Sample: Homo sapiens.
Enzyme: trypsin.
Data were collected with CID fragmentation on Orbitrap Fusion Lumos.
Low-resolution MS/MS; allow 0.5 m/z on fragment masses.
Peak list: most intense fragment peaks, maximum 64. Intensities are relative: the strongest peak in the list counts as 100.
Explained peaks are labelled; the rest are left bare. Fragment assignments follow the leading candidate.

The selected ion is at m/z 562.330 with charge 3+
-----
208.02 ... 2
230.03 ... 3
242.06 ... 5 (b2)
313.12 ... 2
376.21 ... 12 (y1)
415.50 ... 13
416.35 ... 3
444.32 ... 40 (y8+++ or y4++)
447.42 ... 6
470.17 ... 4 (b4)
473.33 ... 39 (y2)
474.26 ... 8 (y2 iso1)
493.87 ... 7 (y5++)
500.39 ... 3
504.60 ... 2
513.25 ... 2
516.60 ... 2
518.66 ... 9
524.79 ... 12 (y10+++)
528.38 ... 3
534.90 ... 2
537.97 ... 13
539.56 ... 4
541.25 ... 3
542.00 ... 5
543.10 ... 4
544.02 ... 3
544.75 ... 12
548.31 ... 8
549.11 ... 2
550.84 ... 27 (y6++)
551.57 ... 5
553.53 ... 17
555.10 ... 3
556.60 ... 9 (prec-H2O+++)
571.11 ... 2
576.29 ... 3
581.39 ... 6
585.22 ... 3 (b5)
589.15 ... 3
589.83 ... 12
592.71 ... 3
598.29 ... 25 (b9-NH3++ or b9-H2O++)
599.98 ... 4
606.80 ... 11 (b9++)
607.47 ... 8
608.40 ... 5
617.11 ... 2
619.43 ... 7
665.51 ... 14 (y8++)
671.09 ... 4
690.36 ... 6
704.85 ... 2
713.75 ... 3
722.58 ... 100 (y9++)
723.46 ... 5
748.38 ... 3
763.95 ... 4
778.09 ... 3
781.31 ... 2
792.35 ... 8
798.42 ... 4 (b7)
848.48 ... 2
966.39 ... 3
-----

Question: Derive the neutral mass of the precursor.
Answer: Neutral mass: 1683.968 Da; formula: (m/z − 1.00728) × 3.

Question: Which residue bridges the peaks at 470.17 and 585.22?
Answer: A difference of 115.05 is observed; it matches aspartate (D), residue mass 115.03.

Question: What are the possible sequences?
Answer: IQNNDNVGK[TMT6plex]PK[TMT6plex]
Probability correct: 99%

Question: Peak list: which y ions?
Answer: y1, y2, y5, y6, y8, y9 and y10.

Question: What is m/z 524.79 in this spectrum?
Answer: The peak at m/z 524.79 is assigned to y10+++, which represents the last 10 residues (QNNDNVGKPK), charge 3+.